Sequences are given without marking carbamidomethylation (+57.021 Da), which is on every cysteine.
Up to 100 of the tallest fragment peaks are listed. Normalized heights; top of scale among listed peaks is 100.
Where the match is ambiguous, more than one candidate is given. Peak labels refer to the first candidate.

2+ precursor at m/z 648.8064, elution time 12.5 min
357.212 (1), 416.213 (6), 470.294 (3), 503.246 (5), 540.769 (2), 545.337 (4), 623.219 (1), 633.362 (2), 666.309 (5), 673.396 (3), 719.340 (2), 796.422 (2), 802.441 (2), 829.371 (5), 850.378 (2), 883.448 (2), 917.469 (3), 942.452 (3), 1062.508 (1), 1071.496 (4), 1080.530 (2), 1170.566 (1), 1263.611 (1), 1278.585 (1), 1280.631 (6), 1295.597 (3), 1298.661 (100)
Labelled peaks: y9 2+ = 540.769; y5 = 545.337; y6 = 673.396; y7 = 802.441; y8 = 917.469; y9-H2O = 1062.508; y9 = 1080.530
Leading candidate: SEYDEQGSLIR
Estimated confidence: 0.90
Modifications: none | Formula: C54H85N15O22 | Calculated mass: 1295.5994 Da | Error: -0.9 ppm | Share of listed intensity explained: 10% | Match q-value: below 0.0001 | From protein: YD repeat protein (Amuc_1143, B2UR84) | Location: 966-976 | Neutral mass: 1295.598 Da | Order not fixed by the main ion series: S1-E2, G7-R11

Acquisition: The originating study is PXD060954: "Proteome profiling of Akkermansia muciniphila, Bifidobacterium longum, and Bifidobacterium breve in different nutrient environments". The origin of the sample is Akkermansia muciniphila ATCC BAA-835. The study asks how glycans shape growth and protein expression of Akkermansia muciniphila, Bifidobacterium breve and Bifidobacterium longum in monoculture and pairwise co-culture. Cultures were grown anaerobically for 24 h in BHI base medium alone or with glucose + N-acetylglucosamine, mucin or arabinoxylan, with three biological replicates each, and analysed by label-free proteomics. Experimental condition: strain: ATCC BAA-835; treatment: monoculture; medium: BHI base medium; material: cell pellet; time: 24 h. Enzyme used for proteolysis: trypsin. Spectra were acquired on timsTOF Pro.